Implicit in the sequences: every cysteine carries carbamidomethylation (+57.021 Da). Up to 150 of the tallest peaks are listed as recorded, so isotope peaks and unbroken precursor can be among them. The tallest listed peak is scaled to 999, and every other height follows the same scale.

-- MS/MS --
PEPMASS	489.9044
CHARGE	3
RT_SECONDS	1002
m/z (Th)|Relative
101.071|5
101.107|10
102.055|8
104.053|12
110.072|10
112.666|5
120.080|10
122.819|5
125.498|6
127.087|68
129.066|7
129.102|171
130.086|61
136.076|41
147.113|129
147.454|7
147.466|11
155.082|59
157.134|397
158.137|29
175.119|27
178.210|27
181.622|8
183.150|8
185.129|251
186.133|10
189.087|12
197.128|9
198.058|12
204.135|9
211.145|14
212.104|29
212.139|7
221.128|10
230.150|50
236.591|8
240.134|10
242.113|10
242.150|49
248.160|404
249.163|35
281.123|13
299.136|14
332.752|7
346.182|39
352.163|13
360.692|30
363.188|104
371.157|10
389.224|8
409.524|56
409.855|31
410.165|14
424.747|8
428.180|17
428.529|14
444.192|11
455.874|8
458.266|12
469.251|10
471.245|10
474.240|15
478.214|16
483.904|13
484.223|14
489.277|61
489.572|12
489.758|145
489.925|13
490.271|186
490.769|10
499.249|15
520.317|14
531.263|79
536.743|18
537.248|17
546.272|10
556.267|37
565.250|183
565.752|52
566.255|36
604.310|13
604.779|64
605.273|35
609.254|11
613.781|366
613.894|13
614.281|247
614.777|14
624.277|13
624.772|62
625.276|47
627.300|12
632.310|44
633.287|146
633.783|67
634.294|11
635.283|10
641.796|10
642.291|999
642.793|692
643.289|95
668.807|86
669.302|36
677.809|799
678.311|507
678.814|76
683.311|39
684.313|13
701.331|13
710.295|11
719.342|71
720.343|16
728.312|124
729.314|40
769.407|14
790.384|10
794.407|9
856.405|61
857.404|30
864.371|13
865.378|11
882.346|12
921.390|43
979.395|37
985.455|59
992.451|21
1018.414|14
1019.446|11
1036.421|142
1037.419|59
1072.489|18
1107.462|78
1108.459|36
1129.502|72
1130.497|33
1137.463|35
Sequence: LAGPGSEKYSDDTK - 99%
Modifications: none
Molecular formula: C62H98N16O25
Monoisotopic mass: 1466.6889 Da
Precursor mass error: +1.7 ppm
Backbone bonds with an ion: 13 of 13
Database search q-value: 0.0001
Precursor neutral mass: 1466.691 Da
Annotated peaks:
- y12++, 642.291
- y13++, 677.809
- y12++ M+1, 642.793
- y13++ M+1, 678.311
- y2, 248.160
- a2, 157.134
- y11++, 613.781
- b2, 185.129
- y11++ M+1, 614.281
- y5, 565.250
- y1-H2O, 129.102
- y12-H2O++, 633.287
- y1, 147.113
- y6, 728.312
- y3, 363.188
- y12++ M+2, 643.289
- y13-H2O++, 668.807
- y13++ M+2, 678.814
- y10, 1129.502
- GP-CO internal, 127.087
- y12-H2O++ M+1, 633.783
- y11-H2O++, 604.779
- y7, 856.405
- y1-NH3, 130.086
- GP internal, 155.082
- y8, 985.455
- y11+++, 409.524
- y2-H2O, 230.150
- b3, 242.150
- Y immonium, 136.076
- y6 M+1, 729.314
- y5 M+1, 566.255
- y13-H2O++ M+1, 669.302
- y11-NH3++, 605.273
- y2 M+1, 249.163
- y10 M+1, 1130.497
- y11+++ M+1, 409.855
- y7 M+1, 857.404
- a2 M+1, 158.137
- GPG internal, 212.104
- y9++, 536.743
- y9, 1072.489
- y9++ M+1, 537.248
- y4, 478.214
- PGSEK internal, 499.249
- y12+++, 428.529
- y11++ M+2, 614.777
- p-NH3+++, 484.223
- GPGS internal, 299.136
- p-H2O+++, 483.904
- y6-H2O, 710.295
- y12-H2O++ M+2, 634.294
- b2 M+1, 186.133
- PGSE internal, 371.157
- K immonium, 101.107
- PGS internal, 242.113
- E immonium, 102.055
- AG internal, 129.066
- AG-CO internal, 101.071

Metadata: Experimental condition: run type: standard; material: synthetic tryptic peptide pool. Spectra were recorded on Orbitrap Fusion ETD using HCD fragmentation. Material: synthetic peptides.